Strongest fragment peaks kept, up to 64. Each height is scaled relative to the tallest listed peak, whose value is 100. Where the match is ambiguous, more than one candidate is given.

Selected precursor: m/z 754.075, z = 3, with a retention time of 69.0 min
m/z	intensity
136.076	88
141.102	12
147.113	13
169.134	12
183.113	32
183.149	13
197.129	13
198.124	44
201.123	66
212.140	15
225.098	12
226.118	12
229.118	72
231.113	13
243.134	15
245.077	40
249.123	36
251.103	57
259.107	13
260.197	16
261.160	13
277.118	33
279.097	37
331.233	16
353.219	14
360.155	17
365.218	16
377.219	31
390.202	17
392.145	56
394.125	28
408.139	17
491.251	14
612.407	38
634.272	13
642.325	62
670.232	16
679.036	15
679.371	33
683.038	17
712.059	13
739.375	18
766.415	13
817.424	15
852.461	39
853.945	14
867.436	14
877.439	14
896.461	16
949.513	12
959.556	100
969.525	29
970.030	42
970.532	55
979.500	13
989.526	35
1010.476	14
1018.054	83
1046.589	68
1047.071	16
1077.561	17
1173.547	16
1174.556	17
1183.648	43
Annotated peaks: y1 at 147.113, y2 at 260.197, y3 at 331.233, y6 at 612.407, y9 at 959.556, y10 at 1046.589, y11 at 1183.648, y18 2+ at 969.525, y19 2+ at 1018.054, y19 3+ at 679.036, b2 at 226.118, b8 at 867.436, b12-H2O 2+ at 642.325, a2 at 198.124, internal PLAA at 353.219, internal PPVA at 365.218, Imm-Y at 136.076, y19 3+ 13C at 679.371, y18 2+ 13C at 970.030, y18 2+ 13C2 at 970.532
Plausible peptides:
* (+57.02)-APPPVAYNPIHSPSYPLAAIK (leaning)
Measured neutral mass: 2259.203 Da

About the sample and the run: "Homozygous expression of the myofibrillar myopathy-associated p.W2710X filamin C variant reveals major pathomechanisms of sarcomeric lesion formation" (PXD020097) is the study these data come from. This sample is of Mus musculus origin. The sample: material: soleus muscle fiber sarcoplasm, laser-microdissected; extract: tryptic digest. Protein cleavage by trypsin. For these measurements the instrument was Q Exactive.